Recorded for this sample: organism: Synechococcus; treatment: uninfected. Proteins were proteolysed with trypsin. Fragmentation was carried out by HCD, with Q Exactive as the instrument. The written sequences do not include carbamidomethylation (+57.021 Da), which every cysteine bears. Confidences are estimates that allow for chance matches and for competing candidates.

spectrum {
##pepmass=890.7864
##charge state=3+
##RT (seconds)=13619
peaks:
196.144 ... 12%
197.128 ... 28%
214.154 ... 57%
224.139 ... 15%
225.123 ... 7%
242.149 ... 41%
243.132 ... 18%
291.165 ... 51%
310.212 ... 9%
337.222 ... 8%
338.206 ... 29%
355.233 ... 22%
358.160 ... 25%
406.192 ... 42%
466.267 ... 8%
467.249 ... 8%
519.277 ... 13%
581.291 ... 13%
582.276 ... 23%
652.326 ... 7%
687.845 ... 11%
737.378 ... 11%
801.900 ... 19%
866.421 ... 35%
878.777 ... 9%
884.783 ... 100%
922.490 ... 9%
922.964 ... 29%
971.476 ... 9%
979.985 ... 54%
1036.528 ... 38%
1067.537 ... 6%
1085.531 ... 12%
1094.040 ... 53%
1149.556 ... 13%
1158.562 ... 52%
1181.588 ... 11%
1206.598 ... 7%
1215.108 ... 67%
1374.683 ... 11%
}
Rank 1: QLLEDLNLEEVAEQLREEIN(+0.98)GSK
Confidence in the match: 0.99
Theoretical neutral mass: 2669.3396 Da
Matched intensity: 94%
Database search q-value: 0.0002
Precursor neutral mass: 2669.337 Da
Residues the ladder does not order: Q1-L2, E13-E18, G21-K23
Ions assigned: a_2 = 214.154, b_2-H2O = 224.139, b_2-NH3 = 225.123, b_2 = 242.149, LE internal = 243.132, y_3 = 291.165, b_3-H2O = 337.222, b_3-NH3 = 338.206, b_3 = 355.233, LED internal = 358.160, y_4 = 406.192, b_4-H2O = 466.267, b_4-NH3 = 467.249, y_5 = 519.277, b_5-H2O = 581.291, b_5-NH3 = 582.276, y_11 2+ = 652.326, y_12 2+ = 687.845, y_13 2+ = 737.378, y_14 2+ = 801.900, y_15 2+ = 866.421, parent-H2O 3+ = 884.783, b_8-NH3 = 922.490, y_16 2+ = 922.964, y_17-NH3 2+ = 971.476, y_17 2+ = 979.985, y_18 2+ = 1036.528, b_18-H2O 2+ = 1067.537, y_19-NH3 2+ = 1085.531, y_19 2+ = 1094.040, y_20-H2O 2+ = 1149.556, y_20 2+ = 1158.562, b_20-H2O 2+ = 1181.588, y_21-NH3 2+ = 1206.598, y_21 2+ = 1215.108, y_12 = 1374.683